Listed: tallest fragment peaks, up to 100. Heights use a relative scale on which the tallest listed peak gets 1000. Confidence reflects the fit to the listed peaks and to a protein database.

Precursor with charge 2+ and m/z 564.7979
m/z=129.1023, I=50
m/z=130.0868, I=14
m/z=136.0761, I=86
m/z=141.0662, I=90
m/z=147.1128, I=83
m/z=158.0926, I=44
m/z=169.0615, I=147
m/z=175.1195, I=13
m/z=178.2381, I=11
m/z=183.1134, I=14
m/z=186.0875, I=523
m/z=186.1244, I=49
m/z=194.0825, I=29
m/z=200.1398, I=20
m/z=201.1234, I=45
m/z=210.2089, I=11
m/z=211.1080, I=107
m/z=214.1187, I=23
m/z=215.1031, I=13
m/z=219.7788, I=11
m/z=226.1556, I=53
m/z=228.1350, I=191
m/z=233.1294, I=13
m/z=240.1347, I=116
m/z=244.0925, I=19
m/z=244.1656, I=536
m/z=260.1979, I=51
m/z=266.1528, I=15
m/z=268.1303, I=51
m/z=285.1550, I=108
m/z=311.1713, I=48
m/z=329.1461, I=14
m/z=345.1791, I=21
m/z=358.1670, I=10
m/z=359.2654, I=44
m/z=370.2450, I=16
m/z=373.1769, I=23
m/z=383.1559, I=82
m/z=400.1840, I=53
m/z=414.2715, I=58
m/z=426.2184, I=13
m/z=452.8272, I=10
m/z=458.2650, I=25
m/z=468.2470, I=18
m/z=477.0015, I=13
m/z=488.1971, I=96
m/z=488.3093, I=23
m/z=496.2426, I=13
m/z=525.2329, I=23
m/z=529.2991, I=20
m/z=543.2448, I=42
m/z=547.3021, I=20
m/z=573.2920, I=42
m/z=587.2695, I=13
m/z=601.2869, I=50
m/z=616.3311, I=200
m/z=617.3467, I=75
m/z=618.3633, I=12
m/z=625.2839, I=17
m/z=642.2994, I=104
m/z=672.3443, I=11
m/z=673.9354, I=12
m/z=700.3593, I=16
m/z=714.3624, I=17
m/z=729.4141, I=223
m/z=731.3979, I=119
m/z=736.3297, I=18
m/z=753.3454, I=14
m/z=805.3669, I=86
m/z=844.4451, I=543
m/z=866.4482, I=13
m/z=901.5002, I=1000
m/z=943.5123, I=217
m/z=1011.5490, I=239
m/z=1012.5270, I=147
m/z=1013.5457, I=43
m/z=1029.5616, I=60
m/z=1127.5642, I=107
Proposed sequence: ANVDISDGIPK - 99%
Chemical formula: C48H81N13O18
Intensity explained: 48%
Bonds covered: 8 of 10
Stretches of unproven order: A1-N2, G8-I9
What each peak is: 844.4451 y8+; 244.1656 y2+; 186.0875 b2+; 729.4141 y7+; 943.5123 y9+; 616.3311 y6+; 169.0615 b2-NH3+; 285.1550 b3+; 147.1128 y1+; 383.1559 b4-NH3+; 414.2715 y4+; 226.1556 y2-H2O+; 400.1840 b4+; 268.1303 b3-NH3+; 129.1023 y1-H2O+; 186.1244 int NV-CO; 201.1234 int IS; 158.0926 a2+; 214.1187 int NV; 529.2991 y5+; 183.1134 int IS-H2O; 130.0868 y1-NH3+; 329.1461 int NVD; 215.1031 int VD; 496.2426 b5-NH3+

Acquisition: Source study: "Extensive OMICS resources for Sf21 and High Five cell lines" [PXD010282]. The study's record names Spodoptera frugiperda and Trichoplusia ni. Conditions of this sample: strain: High Five; material: cells; extract: tryptic peptides, high pH reversed-phase prefractionated; method: MaxQuant Andromeda peak list, HCD FTMS. Proteins were cut into peptides with trypsin. These are deconvoluted peaks, so an ion of higher charge, the precursor included, can appear at its 1+ m/z.